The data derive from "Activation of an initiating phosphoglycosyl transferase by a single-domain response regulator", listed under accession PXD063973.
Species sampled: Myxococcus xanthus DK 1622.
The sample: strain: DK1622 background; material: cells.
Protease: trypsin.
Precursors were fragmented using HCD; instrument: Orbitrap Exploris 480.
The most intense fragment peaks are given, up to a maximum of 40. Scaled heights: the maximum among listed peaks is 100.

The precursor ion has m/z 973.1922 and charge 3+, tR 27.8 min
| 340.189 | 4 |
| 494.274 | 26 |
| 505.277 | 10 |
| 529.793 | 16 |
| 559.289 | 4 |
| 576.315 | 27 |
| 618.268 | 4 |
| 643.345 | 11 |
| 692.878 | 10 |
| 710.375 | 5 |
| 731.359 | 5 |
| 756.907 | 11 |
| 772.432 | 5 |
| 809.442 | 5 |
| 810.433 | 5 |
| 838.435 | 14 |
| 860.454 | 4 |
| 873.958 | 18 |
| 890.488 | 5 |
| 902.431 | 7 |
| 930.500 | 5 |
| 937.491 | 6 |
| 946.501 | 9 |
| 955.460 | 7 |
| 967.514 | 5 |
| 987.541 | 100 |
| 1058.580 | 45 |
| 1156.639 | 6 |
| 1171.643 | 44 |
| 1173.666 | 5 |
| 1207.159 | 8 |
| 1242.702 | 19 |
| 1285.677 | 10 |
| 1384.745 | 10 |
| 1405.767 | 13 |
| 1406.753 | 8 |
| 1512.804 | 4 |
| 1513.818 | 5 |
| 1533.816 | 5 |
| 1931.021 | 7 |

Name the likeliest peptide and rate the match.
1. KYNVAPVSSPIEVQYAIAPGTAMVQKR - 0.99

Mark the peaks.
internal PIE (340.19); y9^2 (494.27); b4 (505.28); y10^2 (529.79); b5-NH3 (559.29); b5 (576.32); b12^2 (643.35); b13^2 (692.88); b14^2 (756.91); b7 (772.43); b15^2 (838.44); b16^2 (873.96); y8 (890.49); b17^2 (930.50); b9 (946.50); precursor-NH3^3 (967.51); y9 (987.54); y10 (1058.58); b11 (1156.64); y23^2 (1207.16); y12 (1242.70); b12 (1285.68); b13 (1384.75); y13 (1405.77); b14 (1512.80); b14 M+1 (1513.82); y14 (1533.82); b18 (1931.02)

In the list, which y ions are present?
y8, y9, y10, y12, y13, y14 and y23.

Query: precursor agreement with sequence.
The m/z should be 973.1917 in theory, so the error is +0.6 ppm.

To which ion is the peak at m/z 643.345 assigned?
m/z 643.345 = b12^2; the first 12 residues (KYNVAPVSSPIE), charge 2+.

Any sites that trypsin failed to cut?
The peptide has 2, after K1 and K26.